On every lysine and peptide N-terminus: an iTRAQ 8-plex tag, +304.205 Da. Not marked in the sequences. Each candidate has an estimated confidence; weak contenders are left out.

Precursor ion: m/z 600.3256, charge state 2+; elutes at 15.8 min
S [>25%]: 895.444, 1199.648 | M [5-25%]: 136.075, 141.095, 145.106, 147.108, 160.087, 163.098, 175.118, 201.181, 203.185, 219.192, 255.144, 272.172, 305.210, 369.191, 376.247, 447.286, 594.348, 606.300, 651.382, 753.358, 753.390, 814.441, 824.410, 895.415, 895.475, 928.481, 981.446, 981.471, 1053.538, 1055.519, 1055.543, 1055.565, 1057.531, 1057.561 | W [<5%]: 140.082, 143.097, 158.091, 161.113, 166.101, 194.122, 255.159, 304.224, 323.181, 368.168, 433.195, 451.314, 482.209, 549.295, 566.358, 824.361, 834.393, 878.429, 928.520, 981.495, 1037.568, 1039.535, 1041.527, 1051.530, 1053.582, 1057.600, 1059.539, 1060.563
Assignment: AAFGYNPR 0.99
Modified residues: only the fixed ones
Formula: C48[13C]7H82N15[15N]O14
Theoretical neutral mass: 1198.6402 Da
Precursor error: -2.9 ppm
Matched intensity: 43%
Bond coverage: 7 of 7
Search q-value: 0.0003
Source protein: Imidazolonepropionase (TEU_07840, A0A097QUU7)
Residues the ladder does not order: none
Fragment annotation: {"136.075": "imm. Y", "158.091": "y1-NH3", "175.118": "y1", "255.144": "y2-NH3", "272.172": "y2", "305.210": "cleaved tag", "369.191": "y3-NH3", "376.247": "b1", "447.286": "b2", "566.358": "a3", "594.348": "b3", "606.300": "y5", "651.382": "b4", "753.358": "y6", "814.441": "b5", "824.410": "y7", "928.481": "b6", "1199.648": "precursor"}

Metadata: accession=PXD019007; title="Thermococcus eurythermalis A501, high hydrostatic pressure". The sample comes from Thermococcus eurythermalis. Digestion protease: trypsin. Instrument of acquisition: TripleTOF 5600.